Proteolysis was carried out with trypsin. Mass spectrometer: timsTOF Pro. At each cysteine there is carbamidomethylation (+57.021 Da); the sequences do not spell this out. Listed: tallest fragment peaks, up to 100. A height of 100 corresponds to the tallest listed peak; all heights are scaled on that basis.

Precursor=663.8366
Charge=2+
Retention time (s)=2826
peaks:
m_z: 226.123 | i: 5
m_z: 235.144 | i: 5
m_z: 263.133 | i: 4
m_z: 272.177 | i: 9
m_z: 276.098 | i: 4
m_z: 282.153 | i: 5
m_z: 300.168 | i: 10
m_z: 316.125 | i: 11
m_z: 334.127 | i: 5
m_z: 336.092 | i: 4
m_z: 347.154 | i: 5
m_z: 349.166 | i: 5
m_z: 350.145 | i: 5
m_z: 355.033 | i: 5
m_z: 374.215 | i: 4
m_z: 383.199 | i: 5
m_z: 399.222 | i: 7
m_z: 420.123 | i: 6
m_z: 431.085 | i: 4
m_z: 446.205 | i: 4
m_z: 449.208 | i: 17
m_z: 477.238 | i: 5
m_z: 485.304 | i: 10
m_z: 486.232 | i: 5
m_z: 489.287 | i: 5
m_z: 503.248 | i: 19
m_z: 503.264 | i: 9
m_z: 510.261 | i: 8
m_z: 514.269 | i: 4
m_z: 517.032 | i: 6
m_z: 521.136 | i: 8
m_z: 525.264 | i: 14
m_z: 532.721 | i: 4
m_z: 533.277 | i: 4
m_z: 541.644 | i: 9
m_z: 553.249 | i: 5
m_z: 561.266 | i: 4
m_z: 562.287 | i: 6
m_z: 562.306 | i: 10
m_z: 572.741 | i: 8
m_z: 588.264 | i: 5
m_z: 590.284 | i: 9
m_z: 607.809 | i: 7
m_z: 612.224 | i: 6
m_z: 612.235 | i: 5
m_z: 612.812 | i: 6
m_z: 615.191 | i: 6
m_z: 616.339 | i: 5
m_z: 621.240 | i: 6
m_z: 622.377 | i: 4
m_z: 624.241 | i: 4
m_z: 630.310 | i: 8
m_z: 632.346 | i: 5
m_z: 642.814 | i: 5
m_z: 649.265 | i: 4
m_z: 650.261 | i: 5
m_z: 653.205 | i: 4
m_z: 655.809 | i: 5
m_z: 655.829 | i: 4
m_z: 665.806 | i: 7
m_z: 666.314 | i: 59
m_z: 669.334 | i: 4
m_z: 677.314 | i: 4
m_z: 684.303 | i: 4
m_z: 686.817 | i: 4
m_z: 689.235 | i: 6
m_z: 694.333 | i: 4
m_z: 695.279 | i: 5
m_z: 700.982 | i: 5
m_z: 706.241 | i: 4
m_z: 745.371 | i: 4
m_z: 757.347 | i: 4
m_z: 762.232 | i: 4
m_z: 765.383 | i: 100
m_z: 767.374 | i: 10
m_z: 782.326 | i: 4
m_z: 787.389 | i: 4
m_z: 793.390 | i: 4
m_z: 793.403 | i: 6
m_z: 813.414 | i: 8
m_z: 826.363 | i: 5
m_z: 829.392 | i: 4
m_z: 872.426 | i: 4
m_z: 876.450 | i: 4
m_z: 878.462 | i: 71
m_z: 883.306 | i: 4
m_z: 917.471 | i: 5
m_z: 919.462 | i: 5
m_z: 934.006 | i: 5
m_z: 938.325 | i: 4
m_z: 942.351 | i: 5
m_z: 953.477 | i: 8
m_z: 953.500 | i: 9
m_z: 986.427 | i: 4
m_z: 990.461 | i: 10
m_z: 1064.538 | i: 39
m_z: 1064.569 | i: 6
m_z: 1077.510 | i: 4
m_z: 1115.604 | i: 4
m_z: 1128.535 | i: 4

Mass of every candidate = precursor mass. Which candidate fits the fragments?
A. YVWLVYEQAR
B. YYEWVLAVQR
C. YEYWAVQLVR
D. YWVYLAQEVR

A, namely YVWLVYEQAR.

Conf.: 99%
Assigned peaks: 374.215 y3 +QAR, 503.264 y4 +E, 666.314 y5 +Y, 765.383 y6 +V, 383.199 y6^2, 878.462 y7 +L, 1064.538 y8 +W, 562.306 b4, 953.477 b7 +VYE, 486.232 y4-NH3, 235.144 a2